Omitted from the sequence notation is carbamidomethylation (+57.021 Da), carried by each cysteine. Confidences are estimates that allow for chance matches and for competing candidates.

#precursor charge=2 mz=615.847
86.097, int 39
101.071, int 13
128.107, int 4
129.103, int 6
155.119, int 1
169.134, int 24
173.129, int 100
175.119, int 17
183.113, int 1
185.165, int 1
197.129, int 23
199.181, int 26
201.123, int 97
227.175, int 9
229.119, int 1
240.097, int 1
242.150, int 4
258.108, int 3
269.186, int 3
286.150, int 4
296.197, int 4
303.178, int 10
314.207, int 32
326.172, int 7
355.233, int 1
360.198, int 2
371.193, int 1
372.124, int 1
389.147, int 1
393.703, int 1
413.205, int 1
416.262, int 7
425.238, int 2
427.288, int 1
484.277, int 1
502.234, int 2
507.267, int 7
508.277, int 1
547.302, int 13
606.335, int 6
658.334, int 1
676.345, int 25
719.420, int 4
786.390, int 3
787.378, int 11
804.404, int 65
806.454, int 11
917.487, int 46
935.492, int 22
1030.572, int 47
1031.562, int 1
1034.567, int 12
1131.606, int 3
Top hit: VPVESLVFGQR
Probability: 0.99
PTMs: none; Molecular formula: C56H91N15O16; Calculated monoisotopic mass: 1229.6768 Da; Matched intensity: 35%; Bond coverage: 10 of 10; Precursor neutral mass: 1229.679 Da; Order not shown by the fragments: none
Peak identities:
| m/z | ion |
|---|---|
| 86.10 | imm. L/I |
| 101.07 | imm. Q |
| 169.13 | a2 |
| 175.12 | y1 |
| 197.13 | b2 |
| 286.15 | y2-17 |
| 296.20 | b3 |
| 303.18 | y2 |
| 326.17 | int(PVE) |
| 360.20 | y3 |
| 413.21 | int(PVES) |
| 425.24 | b4 |
| 507.27 | y4 |
| 606.34 | y5 |
| 719.42 | y6 |
| 806.45 | y7 |
| 917.49 | y8-18 |
| 935.49 | y8 |
| 1034.57 | y9 |
| 1131.61 | y10 |
Looks chimeric with: TVLIQEMIQR, 2+, precursor 615.85. Ions: b2 201.12, b3 314.21, y3 416.26, b4 427.29, y4 547.30, y5 676.35, y6 804.40, y8 1030.57

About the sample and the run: The sample material stems from Microbacterium sp. Recorded for this sample: strain: HG3. Proteolytic enzyme: trypsin. Acquisition instrument: Q Exactive HF.